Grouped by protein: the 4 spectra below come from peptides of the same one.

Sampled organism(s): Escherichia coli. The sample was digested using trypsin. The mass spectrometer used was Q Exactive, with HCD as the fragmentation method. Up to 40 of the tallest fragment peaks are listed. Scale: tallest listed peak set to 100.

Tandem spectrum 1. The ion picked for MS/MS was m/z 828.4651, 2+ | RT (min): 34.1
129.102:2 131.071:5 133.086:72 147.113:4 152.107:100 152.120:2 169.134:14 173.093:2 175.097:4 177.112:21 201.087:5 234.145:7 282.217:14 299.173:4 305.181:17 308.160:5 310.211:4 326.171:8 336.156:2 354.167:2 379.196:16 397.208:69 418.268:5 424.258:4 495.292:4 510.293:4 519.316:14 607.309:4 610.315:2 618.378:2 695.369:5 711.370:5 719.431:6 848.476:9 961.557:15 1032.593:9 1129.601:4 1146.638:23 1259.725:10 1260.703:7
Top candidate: AEK[Crotonyl]INALETVTIASK
ID confidence: firm, 99%
Identified fragments:
129.102 2 y1-H2O
131.071 5 ?
133.086 72 ?
147.113 4 y1
152.107 100 ?
152.120 2 ?
169.134 14 ?
173.093 2 a2
175.097 4 ?
177.112 21 ?
201.087 5 b2
234.145 7 y2
282.217 14 internal K[Crotonyl]I-CO
299.173 4 internal INA
305.181 17 y3
308.160 5 internal EK[Crotonyl]-H2O
310.211 4 internal K[Crotonyl]I
326.171 8 internal EK[Crotonyl]
336.156 2 ?
354.167 2 ?
379.196 16 b3-H2O
397.208 69 b3
418.268 5 y4
424.258 4 internal K[Crotonyl]IN
495.292 4 internal K[Crotonyl]INA
510.293 4 b4
519.316 14 y5
607.309 4 b5-NH3
610.315 2 ?
618.378 2 y6
695.369 5 b6
711.370 5 ?
719.431 6 y7
848.476 9 y8
961.557 15 y9
1032.593 9 y10
1129.601 4 y11-NH3
1146.638 23 y11
1259.725 10 y12
1260.703 7 ?

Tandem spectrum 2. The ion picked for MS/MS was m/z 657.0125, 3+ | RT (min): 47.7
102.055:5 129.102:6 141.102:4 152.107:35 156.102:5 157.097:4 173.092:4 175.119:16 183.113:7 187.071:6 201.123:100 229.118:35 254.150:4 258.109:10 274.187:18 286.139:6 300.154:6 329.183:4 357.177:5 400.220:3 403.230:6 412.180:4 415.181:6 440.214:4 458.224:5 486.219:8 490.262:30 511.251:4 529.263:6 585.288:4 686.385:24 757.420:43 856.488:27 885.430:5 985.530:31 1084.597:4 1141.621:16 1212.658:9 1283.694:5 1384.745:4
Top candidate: DIADAVTAAGVEVAK[Crotonyl]SEVR
ID confidence: firm, 99%
Identified fragments:
102.055 5 imm E
129.102 6 internal GV-CO
141.102 4 ?
152.107 35 ?
156.102 5 ?
157.097 4 internal GV
173.092 4 internal TA
175.119 16 y1
183.113 7 ?
187.071 6 internal AD
201.123 100 a2
229.118 35 b2
254.150 4 ?
258.109 10 internal ADA
274.187 18 y2
286.139 6 internal DAV
300.154 6 b3
329.183 4 ?
357.177 5 internal ADAV
400.220 3 ?
403.230 6 y3
412.180 4 ?
415.181 6 b4
440.214 4 ?
458.224 5 a5
486.219 8 b5
490.262 30 y4
511.251 4 ?
529.263 6 ?
585.288 4 b6
686.385 24 y5
757.420 43 y6
856.488 27 y7
885.430 5 b10
985.530 31 y8
1084.597 4 y9
1141.621 16 y10
1212.658 9 y11
1283.694 5 y12
1384.745 4 y13

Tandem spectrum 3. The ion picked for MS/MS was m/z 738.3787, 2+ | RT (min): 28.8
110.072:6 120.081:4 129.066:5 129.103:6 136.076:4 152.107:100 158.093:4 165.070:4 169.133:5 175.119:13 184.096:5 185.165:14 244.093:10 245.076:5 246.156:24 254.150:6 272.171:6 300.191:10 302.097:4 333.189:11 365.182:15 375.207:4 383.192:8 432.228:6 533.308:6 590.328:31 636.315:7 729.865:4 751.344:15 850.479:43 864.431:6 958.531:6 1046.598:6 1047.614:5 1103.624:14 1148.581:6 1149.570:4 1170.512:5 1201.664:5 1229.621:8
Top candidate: AGDEGK[Crotonyl]LFGSIGTR
ID confidence: firm, 99%
Identified fragments:
110.072 6 ?
120.081 4 imm F
129.066 5 b2
129.103 6 ?
136.076 4 ?
152.107 100 ?
158.093 4 y1-NH3
165.070 4 ?
169.133 5 ?
175.119 13 y1
184.096 5 ?
185.165 14 ?
244.093 10 b3
245.076 5 ?
246.156 24 ?
254.150 6 ?
272.171 6 ?
300.191 10 ?
302.097 4 internal GDE
333.189 11 y3
365.182 15 internal EGK[Crotonyl]-H2O
375.207 4 ?
383.192 8 internal EGK[Crotonyl]
432.228 6 ?
533.308 6 y5
590.328 31 y6
636.315 7 ?
729.865 4 prec-NH3++
751.344 15 ?
850.479 43 y8
864.431 6 ?
958.531 6 ?
1046.598 6 y9
1047.614 5 ?
1103.624 14 y10
1148.581 6 ?
1149.570 4 ?
1170.512 5 ?
1201.664 5 ?
1229.621 8 ?

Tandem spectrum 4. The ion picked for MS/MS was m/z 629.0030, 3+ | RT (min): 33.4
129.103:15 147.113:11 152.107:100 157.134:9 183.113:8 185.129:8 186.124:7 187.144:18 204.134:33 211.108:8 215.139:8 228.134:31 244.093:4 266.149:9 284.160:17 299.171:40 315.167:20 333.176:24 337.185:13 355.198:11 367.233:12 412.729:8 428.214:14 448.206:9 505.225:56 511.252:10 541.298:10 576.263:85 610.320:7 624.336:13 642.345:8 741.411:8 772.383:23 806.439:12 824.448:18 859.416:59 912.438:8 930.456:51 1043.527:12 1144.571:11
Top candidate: INALETVTIASK[Crotonyl]AGDEGK
ID confidence: firm, 99%
Identified fragments:
129.103 15 y1-H2O
147.113 11 y1
152.107 100 ?
157.134 9 internal AL-CO
183.113 8 ?
185.129 8 internal AL
186.124 7 y2-H2O
187.144 18 internal TI-CO
204.134 33 y2
211.108 8 b2-NH3
215.139 8 internal TI
228.134 31 b2
244.093 4 internal AGD
266.149 9 internal SK[Crotonyl]-H2O
284.160 17 internal SK[Crotonyl]
299.171 40 b3
315.167 20 y3-H2O
333.176 24 y3
337.185 13 internal ASK[Crotonyl]-H2O
355.198 11 internal ASK[Crotonyl]
367.233 12 ?
412.729 8 ?
428.214 14 internal NALE
448.206 9 y4
505.225 56 y5
511.252 10 ?
541.298 10 b5
576.263 85 y6
610.320 7 ?
624.336 13 b6-H2O
642.345 8 b6
741.411 8 b7
772.383 23 y7
806.439 12 ?
824.448 18 b8-H2O
859.416 59 y8
912.438 8 y9-H2O
930.456 51 y9
1043.527 12 y10
1144.571 11 ?

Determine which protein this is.
Large ribosomal subunit protein bL9 (rplI, P0A7R3).

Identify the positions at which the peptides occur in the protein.
AEKINALETVTIASK (69-83), INALETVTIASKAGDEGK (72-89), AGDEGKLFGSIGTR (84-97), DIADAVTAAGVEVAKSEVR (98-116).

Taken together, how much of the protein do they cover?
covered=48; length=149 residues; coverage=32%